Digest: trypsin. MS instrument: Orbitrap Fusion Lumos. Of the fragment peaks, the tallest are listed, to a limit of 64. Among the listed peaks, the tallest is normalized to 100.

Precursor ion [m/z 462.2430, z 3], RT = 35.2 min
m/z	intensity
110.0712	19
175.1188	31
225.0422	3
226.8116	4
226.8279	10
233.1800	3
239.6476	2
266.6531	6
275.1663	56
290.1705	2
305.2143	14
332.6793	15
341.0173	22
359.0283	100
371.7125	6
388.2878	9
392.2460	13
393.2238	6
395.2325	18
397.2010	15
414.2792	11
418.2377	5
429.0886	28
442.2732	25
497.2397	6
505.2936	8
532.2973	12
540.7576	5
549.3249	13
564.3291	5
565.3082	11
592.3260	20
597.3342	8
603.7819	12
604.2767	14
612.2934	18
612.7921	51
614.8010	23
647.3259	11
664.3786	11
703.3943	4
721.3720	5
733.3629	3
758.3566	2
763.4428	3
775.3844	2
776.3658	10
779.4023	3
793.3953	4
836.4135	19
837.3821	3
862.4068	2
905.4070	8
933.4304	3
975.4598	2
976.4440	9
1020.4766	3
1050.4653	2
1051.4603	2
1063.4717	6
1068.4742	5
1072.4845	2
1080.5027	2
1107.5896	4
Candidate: [TMTpro]-SAEEDAFRR
ID confidence: near certain, 99%
Modified residues: a TMTpro tag on the N-terminus
Chemical formula: C52[13C]7H94N16[15N]2O20
Calculated mass: 1383.7067 Da
Precursor mass error: +0.3 ppm
Matched intensity: 34%
Cleavages seen: 6 of 8
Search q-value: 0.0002
Residues whose order the peaks leave open: A2-E3, F7-R8
Fragment assignments:
175.1188	y1
239.6476	y3^2
266.6531	y4-NH3^2
275.1663	y4^2
305.2143	whole tag
332.6793	y5^2
392.2460	b1
397.2010	y6^2
497.2397	y8^2
532.2973	y4-NH3
549.3249	y4
564.3291	a3
592.3260	b3
647.3259	y5-NH3
721.3720	b4
775.3844	y6-H2O
776.3658	y6-NH3
793.3953	y6
905.4070	y7-NH3
975.4598	y8-H2O
976.4440	y8-NH3
Likely co-fragmented peptide: [TMTpro]-HHK[TMTpro]GDVFATAR (4+), giving y4 418.2377, y5 565.3082, y6 664.3786, y7 779.4023